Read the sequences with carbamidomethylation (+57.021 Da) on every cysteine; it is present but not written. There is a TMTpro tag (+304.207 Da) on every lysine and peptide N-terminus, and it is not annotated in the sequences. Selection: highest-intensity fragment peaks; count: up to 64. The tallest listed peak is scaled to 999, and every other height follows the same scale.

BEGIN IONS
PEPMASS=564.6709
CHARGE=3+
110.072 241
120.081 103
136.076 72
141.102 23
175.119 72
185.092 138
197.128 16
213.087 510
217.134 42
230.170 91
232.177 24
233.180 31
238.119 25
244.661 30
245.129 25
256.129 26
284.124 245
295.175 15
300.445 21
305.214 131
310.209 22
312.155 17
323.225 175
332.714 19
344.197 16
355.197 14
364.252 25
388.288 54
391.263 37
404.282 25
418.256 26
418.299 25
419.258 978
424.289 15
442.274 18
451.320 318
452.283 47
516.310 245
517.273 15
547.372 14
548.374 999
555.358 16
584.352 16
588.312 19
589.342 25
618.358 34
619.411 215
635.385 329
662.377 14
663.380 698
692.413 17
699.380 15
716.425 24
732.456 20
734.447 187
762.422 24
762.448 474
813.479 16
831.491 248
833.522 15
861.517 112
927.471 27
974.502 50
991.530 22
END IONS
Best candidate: NPFVVPDAPK
Probability correct: 99%
PTMs: only the fixed ones; Precursor mass error: +0.3 ppm; Backbone bonds with an ion: 8 of 9; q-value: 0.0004; Source protein: Titin (TTN, Q8WZ42); Neutral mass: 1690.991 Da; Order not fixed by the main ion series: P6-D7
Peak assignments: 451.32 y1, 548.37 y2, 619.41 y3, 310.21 y3^2+, 831.49 y5, 419.26 b1, 516.31 b2, 663.38 b3, 762.45 b4, 861.52 b5, 716.43 y4-H2O, 813.48 y5-H2O, 391.26 a1, 635.39 a3, 833.52 a5, 185.09 int PD-CO, 197.13 int VP, 213.09 int PD, 217.13 int PF-CO, 245.13 int PF, 284.12 int PDA, 312.16 int VPD, 344.20 int PFV, 120.08 imm. F, 305.21 cleaved tag

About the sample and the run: Sample species: Homo sapiens. Proteins were subjected to digestion with trypsin. The instrument used was Q Exactive HF-X. Where isotope peaks gave a fragment's charge, it was converted to its singly charged m/z.